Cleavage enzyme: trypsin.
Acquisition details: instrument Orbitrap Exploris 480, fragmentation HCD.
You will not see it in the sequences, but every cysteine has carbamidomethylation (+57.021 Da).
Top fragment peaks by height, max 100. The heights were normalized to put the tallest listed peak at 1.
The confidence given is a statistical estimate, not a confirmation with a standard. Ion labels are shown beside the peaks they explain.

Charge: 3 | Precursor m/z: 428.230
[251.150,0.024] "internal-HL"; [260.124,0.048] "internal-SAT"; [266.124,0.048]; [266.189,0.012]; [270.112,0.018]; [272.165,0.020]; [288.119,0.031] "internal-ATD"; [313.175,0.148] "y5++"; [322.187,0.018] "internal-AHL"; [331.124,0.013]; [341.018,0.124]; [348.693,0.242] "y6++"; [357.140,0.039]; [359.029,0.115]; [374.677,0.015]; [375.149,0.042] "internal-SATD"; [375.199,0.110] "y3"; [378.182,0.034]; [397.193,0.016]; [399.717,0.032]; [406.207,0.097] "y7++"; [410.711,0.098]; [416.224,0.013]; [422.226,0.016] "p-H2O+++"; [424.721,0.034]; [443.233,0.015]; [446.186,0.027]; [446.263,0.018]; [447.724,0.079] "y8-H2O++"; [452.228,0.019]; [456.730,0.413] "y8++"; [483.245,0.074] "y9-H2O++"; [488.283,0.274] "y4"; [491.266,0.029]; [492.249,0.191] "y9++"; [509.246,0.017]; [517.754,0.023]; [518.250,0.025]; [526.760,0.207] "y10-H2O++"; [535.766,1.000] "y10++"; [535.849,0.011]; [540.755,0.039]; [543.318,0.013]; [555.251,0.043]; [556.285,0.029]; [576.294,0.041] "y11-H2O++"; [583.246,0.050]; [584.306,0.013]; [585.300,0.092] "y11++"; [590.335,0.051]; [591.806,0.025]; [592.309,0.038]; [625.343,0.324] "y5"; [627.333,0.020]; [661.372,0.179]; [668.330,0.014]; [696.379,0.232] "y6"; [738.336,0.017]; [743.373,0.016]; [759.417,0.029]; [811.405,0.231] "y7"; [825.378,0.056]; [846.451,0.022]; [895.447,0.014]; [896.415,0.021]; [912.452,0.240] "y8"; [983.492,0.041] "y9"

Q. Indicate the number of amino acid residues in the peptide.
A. The peptide is 12 residues long.

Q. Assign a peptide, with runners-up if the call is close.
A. LVSATDAHLEAR
Certainty: confident, 99%